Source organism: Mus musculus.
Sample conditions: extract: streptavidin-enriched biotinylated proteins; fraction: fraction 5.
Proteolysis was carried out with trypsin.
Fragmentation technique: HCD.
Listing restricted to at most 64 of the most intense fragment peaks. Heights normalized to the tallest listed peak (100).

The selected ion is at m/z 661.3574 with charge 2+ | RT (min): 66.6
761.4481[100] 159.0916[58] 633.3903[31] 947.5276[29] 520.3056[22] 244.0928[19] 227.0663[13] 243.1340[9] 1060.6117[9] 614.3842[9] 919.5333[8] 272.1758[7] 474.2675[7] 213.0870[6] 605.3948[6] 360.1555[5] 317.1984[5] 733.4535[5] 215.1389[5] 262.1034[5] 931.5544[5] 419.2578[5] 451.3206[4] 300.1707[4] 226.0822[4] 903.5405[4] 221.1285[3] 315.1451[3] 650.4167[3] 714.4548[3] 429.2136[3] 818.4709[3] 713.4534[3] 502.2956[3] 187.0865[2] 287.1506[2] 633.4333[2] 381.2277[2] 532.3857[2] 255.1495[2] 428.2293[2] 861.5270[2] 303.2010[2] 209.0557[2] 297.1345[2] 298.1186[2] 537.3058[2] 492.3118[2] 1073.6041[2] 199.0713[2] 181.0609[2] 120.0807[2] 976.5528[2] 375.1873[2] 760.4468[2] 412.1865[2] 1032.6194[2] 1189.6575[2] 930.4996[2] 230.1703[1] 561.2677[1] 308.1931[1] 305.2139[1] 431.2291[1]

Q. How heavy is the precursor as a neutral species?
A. Computed: 1320.700 Da. Method: (m/z − 1.00728) × 2.

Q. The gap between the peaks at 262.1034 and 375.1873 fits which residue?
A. The residue matching the gap of 113.0839 is leucine or isoleucine (L/I), residue mass 113.0841.

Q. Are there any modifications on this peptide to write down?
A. Yes. Modification list: a TMTpro tag on the N-terminus.

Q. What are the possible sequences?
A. [TMTpro]-NTIQWLEN
P(correct): 0.99

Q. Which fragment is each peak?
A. 159.0916 imm(W) | 215.1389 internal TI | 243.1340 internal LE | 244.0928 y2-H2O | 262.1034 y2 | 272.1758 internal WL-CO | 287.1506 internal QW-CO | 300.1707 internal WL | 305.2139 intact tag | 315.1451 internal QW | 375.1873 y3 | 419.2578 b1 | 428.2293 internal IQW | 429.2136 internal WLE | 492.3118 a2 | 502.2956 b2-H2O | 520.3056 b2 | 561.2677 y4 | 605.3948 a3 | 633.3903 b3 | 733.4535 a4 | 761.4481 b4 | 919.5333 a5 | 930.4996 b5-NH3 | 947.5276 b5 | 1032.6194 a6 | 1060.6117 b6 | 1189.6575 b7

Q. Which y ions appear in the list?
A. y2, y3 and y4.